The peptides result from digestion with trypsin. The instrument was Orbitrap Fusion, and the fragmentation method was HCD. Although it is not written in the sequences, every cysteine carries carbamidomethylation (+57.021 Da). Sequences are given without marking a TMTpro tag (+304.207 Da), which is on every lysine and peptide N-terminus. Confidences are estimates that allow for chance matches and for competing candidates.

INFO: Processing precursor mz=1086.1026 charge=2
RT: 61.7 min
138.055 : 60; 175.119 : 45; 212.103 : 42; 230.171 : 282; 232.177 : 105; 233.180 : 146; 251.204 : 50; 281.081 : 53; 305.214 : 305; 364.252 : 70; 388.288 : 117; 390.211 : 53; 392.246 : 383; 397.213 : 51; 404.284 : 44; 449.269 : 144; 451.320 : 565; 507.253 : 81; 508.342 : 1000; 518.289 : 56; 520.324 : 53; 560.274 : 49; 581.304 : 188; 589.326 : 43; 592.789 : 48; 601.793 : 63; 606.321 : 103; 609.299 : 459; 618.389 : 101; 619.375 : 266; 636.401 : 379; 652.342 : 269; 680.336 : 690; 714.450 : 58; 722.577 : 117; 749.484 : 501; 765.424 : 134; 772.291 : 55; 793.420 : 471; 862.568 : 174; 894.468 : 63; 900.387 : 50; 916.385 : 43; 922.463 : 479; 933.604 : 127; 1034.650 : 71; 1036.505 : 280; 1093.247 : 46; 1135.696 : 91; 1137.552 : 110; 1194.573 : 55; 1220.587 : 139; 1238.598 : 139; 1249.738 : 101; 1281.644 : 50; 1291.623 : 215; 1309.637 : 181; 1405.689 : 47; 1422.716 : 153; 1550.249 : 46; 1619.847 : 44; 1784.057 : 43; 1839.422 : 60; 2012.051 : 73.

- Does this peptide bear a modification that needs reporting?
  Modifications to report: none.

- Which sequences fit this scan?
  SGCALENTTAILQGK, secure

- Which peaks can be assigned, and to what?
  {"y1": 451.320, "y2": 508.342, "y3": 636.401, "y4": 749.484, "y5": 862.568, "y6": 933.604, "y7": 1034.650, "y8": 1135.696, "y9": 1249.738, "b1": 392.246, "b2": 449.269, "b3": 609.299, "b4": 680.336, "b5": 793.420, "b6": 922.463, "b7": 1036.505, "b8": 1137.552, "b9": 1238.598, "b10": 1309.637, "b11": 1422.716, "y3-H2O": 618.389, "y3-NH3": 619.375, "b9-H2O": 1220.587, "b10-H2O": 1291.623, "b11-NH3": 1405.689, "a1": 364.252, "a3": 581.304, "a4": 652.342, "a5": 765.424, "a6": 894.468, "a10": 1281.644, "intact tag": 305.214}

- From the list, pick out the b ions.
  b1, b2, b3, b4, b5, b6, b7, b8, b9, b10 and b11.

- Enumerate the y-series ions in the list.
  y1, y2, y3, y4, y5, y6, y7, y8 and y9.